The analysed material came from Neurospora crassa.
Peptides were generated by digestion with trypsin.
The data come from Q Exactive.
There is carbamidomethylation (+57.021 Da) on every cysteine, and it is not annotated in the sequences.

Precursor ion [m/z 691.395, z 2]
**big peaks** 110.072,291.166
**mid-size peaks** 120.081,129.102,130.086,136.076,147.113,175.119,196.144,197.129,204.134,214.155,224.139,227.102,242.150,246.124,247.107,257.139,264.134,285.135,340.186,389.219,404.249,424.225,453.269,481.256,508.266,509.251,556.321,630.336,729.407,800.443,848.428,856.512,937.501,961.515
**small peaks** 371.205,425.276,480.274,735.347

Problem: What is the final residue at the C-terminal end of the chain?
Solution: K, that is, lysine.

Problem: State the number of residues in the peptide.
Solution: 12 amino acid residues.

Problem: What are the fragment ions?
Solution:
y1	147.113
y2	204.134
y3	291.166
y4	404.249
y8	856.512
b2	242.150
b3	389.219
y1-H2O	129.102
y1-NH3	130.086
b2-H2O	224.139
b3-H2O	371.205
b4-H2O	508.266
b4-NH3	509.251
b6-NH3	735.347
b7-NH3	848.428
b7-H2O++	424.225
b8-NH3	961.515
b8-NH3++	481.256
a2	214.155
internal PE	227.102
internal FH-CO	257.139
internal FH	285.135
internal PEL	340.186
internal PELL	453.269
immonium H	110.072
immonium F	120.081

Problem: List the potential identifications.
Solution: QLFHPELLISGK [very strong]

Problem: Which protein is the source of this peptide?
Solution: Tubulin alpha-A chain (tba-1, P38668), residues 86 to 97.